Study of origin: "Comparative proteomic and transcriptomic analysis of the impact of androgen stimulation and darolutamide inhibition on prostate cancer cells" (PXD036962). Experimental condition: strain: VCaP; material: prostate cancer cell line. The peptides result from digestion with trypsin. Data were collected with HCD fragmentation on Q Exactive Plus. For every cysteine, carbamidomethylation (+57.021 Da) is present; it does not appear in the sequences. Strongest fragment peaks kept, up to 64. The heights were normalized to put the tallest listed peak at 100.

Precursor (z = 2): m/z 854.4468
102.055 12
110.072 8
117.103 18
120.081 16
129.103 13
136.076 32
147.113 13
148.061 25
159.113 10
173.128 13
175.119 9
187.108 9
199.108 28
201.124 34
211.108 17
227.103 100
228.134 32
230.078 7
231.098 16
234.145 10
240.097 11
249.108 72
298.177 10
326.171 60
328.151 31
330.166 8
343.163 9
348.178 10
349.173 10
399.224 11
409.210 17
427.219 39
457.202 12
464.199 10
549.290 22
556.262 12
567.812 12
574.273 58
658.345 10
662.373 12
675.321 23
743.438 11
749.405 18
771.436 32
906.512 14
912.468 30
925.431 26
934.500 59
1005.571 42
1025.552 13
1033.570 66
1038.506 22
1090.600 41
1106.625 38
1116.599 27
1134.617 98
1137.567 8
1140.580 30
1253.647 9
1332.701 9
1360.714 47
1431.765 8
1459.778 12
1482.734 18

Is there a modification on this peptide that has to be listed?
No, none.

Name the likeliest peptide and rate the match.
GRETLTLYVTPEVTE - very strong, 99%

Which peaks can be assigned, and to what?
102.06 = E immonium, 136.08 = Y immonium, 148.06 = y1, 231.10 = y2-18, 249.11 = y2, 298.18 = int VTP, 326.17 = int PEV, 328.15 = int TPE, 330.17 = y3-18, 348.18 = y3, 427.22 = int VTPE, 556.26 = y5-18, 567.81 = b10(2+), 574.27 = y5, 675.32 = y6, 743.44 = a7, 771.44 = b7, 906.51 = a8, 934.50 = b8, 1005.57 = a9, 1033.57 = b9, 1106.63 = a10, 1116.60 = b10-18, 1134.62 = b10, 1360.71 = b12, 1459.78 = b13

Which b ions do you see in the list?
b7, b8, b9, b10, b12 and b13.

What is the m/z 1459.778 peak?
m/z 1459.778 is labelled b13, which refers to the first 13 residues (GRETLTLYVTPEV), charge 1+.